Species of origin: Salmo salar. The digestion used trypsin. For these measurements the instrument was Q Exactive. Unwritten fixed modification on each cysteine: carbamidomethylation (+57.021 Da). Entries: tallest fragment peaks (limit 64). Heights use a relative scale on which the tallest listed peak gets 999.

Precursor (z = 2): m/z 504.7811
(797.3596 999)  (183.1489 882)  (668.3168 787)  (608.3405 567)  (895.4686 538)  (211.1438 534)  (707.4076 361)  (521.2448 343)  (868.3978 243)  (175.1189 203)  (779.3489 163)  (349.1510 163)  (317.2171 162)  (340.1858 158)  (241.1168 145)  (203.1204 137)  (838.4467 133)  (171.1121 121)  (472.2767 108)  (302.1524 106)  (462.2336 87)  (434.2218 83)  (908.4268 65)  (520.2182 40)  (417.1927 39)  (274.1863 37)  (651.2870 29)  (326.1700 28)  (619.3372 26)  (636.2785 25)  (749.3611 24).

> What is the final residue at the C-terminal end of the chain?
K = lysine.

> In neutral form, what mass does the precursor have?
In daltons, 1007.548, from (m/z − 1.00728) × 2.

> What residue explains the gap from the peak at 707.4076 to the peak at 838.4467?
Observed difference: 131.0391. Matching residue: methionine (M). Residue mass: 131.0405.

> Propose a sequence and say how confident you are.
IGMVSGFGIK
Posterior probability: 0.99

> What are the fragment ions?
171.1121 is b(2), 302.1524 is b(3), 317.2171 is y(3), 349.1510 is internal-SGFG, 608.3405 is y(6), 707.4076 is y(7), 749.3611 is b(8), 838.4467 is y(8), 895.4686 is y(9)

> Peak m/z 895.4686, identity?
Peak at m/z 895.4686, assigned y(9): the last 9 residues (GMVSGFGIK), charge 1+.

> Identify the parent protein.
complement subcomponent C1r (c1r, A0ABM3DC40), residues 583 to 592.

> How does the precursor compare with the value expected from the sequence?
Computed m/z 504.7810, giving +0.3 ppm error.

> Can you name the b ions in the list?
b2, b3 and b8.